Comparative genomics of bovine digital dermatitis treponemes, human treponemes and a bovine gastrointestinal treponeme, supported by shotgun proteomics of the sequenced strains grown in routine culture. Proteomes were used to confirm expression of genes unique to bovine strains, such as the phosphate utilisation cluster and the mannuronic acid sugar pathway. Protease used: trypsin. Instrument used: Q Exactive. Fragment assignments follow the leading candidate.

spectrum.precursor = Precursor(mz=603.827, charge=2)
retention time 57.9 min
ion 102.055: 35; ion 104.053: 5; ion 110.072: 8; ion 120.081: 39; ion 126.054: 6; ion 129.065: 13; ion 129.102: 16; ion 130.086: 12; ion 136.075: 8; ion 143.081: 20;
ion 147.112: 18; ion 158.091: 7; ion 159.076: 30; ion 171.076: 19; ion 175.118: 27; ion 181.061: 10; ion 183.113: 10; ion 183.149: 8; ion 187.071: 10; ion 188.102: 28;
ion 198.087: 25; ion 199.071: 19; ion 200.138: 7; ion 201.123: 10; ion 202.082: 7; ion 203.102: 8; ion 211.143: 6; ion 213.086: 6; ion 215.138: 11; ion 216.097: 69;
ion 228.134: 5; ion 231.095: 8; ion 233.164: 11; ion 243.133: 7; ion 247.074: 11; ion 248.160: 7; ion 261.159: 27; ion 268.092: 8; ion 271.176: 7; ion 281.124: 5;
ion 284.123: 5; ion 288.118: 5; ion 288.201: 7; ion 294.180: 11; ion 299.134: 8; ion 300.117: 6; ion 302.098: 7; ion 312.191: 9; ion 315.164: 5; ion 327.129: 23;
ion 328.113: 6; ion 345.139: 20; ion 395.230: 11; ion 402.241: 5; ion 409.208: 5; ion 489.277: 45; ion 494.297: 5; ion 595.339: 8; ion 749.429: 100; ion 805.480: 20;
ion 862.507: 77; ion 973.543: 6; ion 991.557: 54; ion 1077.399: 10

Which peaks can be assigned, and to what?
749.429 [y6], 862.507 [y7], 216.097 [b2], 991.557 [y8], 489.277 [y4], 120.081 [imm. F], 102.055 [imm. E], 188.102 [a2], 175.118 [y1], 261.159 [int LF], 198.087 [b2-18], 327.129 [b3-18], 345.139 [b3], 199.071 [b2-17], 233.164 [int LF-28], 215.138 [int EL-28], 201.123 [int LS], 183.113 [int LS-18], 203.102 [int TE-28], 231.095 [int TE], 271.176 [y2-17], 288.201 [y2], 200.138 [int NL-28], 158.091 [y1-17], 202.082 [int SN], 243.133 [int EL], 328.113 [b3-17], 973.543 [y8-18], 213.086 [int TE-18], 315.164 [int LSN], 402.241 [y3], 228.134 [int NL]

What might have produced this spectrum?
NTELFLSNLR
Reliability: almost certain
Probably co-isolated: TGEDPLTVFTK (2+, m/z 604.31): 147.112 [y1], 159.076 [b2], 248.160 [y2], 288.118 [b3], 395.230 [y3], 494.297 [y4], 595.339 [y5], 805.480 [y7]